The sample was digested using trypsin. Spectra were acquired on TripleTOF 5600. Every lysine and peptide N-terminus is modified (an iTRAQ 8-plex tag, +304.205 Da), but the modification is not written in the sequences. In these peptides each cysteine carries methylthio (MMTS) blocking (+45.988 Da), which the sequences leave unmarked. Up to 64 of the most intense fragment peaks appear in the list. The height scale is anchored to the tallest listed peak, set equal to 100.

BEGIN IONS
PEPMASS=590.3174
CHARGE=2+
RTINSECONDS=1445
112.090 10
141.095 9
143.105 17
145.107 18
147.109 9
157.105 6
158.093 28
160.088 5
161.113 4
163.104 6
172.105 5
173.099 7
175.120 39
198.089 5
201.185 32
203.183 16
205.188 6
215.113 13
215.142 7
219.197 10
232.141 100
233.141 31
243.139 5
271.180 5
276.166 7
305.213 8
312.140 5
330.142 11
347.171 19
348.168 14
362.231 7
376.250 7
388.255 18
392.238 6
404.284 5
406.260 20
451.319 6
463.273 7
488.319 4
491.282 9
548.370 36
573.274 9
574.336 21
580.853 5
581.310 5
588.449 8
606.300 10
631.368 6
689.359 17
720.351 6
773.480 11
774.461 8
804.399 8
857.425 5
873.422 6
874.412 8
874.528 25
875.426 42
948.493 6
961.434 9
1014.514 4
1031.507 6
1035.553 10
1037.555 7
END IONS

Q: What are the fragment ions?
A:
  175.12 y1+
  574.34 y5+
  689.36 y6+
  804.40 y7+
  376.25 b1+
  491.28 b2+
  606.30 b3+
  720.35 b4+
  158.09 y1-NH3+
  271.18 y2-NH3+
  874.41 b6-H2O+
  463.27 a2+
  581.31 p-H2O++
  305.21 tag ion

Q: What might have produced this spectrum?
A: ADDNATIR
Est. probability: 0.98
Competing matches: -

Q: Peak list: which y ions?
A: y1, y5, y6 and y7.

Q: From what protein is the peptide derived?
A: Eukaryotic translation initiation factor 3 subunit G (EIF3G, O75821), residues 235 to 242.